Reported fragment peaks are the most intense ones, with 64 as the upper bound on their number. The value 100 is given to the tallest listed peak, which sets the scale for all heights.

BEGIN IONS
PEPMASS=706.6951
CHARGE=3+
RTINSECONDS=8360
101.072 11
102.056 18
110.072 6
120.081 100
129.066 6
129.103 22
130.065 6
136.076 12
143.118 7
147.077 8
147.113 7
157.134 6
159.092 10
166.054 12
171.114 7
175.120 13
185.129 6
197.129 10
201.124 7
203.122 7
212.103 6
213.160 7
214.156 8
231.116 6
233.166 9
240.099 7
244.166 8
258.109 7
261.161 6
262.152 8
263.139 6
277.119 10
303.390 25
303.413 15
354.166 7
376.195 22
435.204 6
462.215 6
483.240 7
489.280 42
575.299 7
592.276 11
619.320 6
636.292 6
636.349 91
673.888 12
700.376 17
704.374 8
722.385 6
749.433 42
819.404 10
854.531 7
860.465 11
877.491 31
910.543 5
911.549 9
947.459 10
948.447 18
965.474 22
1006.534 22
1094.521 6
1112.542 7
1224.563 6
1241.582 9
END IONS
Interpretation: QLEHTLNEFEQLFLNSR
Est. probability: 98%
Other possibilities: -
PTMs: none | Molecular formula: C94H144N26O30 | Mass error: +4.4 ppm | Explained intensity: 68% | Neutral mass: 2117.063 Da | Stretches of unproven order: Q1-L6, N7-E8
Fragment matches:
- 101.072: a1
- 102.056: Imm-E
- 110.072: Imm-H
- 120.081: Imm-F
- 175.120: y1
- 214.156: a2
- 233.166: int(LF-CO)
- 240.099: int(EQ-H2O)
- 258.109: int(EQ)
- 261.161: int(LF)
- 262.152: y2
- 277.119: int(EF)
- 354.166: b3-NH3
- 376.195: y3
- 483.240: b8++
- 489.280: y4
- 592.276: b5-NH3
- 619.320: y5-NH3
- 636.349: y5
- 704.374: b6-H2O
- 722.385: b6
- 749.433: y6
- 819.404: b7-NH3
- 860.465: y7-NH3
- 877.491: y7
- 947.459: b8-H2O
- 948.447: b8-NH3
- 965.474: b8
- 1006.534: y8
- 1094.521: b9-H2O
- 1112.542: b9
- 1224.563: b10-NH3
- 1241.582: b10

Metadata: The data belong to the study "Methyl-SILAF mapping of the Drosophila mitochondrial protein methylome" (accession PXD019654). The biological material was derived from Drosophila melanogaster. The digest was prepared with trypsin. Ions fragmented via HCD.